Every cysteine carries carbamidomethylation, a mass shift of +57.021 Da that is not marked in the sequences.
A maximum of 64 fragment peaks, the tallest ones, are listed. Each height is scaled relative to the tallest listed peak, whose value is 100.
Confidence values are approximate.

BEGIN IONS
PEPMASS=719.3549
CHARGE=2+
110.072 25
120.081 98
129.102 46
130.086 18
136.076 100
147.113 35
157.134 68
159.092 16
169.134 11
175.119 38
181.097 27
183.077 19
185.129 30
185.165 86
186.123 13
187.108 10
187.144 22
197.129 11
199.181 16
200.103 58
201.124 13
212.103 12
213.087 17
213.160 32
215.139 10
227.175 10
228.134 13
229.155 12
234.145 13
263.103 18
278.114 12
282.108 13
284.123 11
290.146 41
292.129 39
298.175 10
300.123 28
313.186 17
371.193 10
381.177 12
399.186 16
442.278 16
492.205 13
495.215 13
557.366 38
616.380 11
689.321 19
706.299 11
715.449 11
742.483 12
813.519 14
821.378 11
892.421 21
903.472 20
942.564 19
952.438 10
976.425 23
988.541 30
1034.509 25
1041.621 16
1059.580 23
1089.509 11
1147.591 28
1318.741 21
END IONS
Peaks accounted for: 120.081 (immonium F) | 129.102 (y1-H2O+) | 130.086 (y1-NH3+) | 147.113 (y1+) | 157.134 (a2+) | 159.092 (immonium W) | 185.129 (b2+) | 234.145 (y2+) | 689.321 (y6-H2O+) | 821.378 (y7+) | 892.421 (y8+)
What it could be: {"AIFDVANW[Oxidation]GDVSK": "very low, 35%"}
Measured neutral mass: 1436.695 Da

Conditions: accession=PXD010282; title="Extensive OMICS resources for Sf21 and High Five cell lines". Species listed for the study: Spodoptera frugiperda and Trichoplusia ni. Experimental condition: strain: Sf21; material: cells; extract: tryptic peptides, high pH reversed-phase prefractionated; method: MaxQuant Andromeda peak list, HCD FTMS. Protease: trypsin. The software merged each recognised isotope cluster into one peak at charge 1.